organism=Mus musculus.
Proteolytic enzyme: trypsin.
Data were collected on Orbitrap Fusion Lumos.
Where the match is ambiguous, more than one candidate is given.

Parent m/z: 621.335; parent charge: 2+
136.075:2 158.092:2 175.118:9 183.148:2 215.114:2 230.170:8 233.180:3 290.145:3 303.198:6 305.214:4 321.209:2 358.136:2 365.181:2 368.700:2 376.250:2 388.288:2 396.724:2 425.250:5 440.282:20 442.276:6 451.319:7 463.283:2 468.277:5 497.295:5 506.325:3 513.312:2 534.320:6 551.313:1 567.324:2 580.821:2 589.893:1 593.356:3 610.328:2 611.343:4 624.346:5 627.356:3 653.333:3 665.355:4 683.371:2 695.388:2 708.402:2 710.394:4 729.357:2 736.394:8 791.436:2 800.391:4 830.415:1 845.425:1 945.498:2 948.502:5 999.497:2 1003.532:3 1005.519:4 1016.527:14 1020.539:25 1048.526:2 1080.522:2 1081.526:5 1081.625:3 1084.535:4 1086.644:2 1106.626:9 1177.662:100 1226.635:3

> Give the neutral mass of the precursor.
Mass (neutral) 1240.655 Da, computed as (m/z − 1.00728) × 2.

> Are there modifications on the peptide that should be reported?
Yes, it is modified: a TMTpro tag on the N-terminus and oxidation on M2.

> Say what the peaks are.
m/z 175.12: y1 +R
m/z 442.28: y4 +PLG
m/z 513.31: y5 +A
m/z 627.36: y6 +N
m/z 468.28: b1 +(tmtpro)-Y
m/z 729.36: b3 +M(ox)N
m/z 800.39: b4 +A
m/z 158.09: y1-17
m/z 215.11: y2-17
m/z 425.25: y4-17
m/z 610.33: y6-17
m/z 710.39: y7-64
m/z 551.31: b2-64
m/z 665.36: b3-64
m/z 736.39: b4-64
m/z 440.28: a1
m/z 136.08: imm(Y)
m/z 305.21: whole tag

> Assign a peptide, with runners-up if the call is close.
* (tmtpro)-YM(ox)NAPLGR	99%

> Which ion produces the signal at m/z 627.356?
You are looking at y6 at m/z 627.356, which corresponds to the last 6 residues (NAPLGR), charge 1+.

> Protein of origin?
Putative mitochondrial transporter UCP3 (Ucp3, P56501), residues 241 to 248.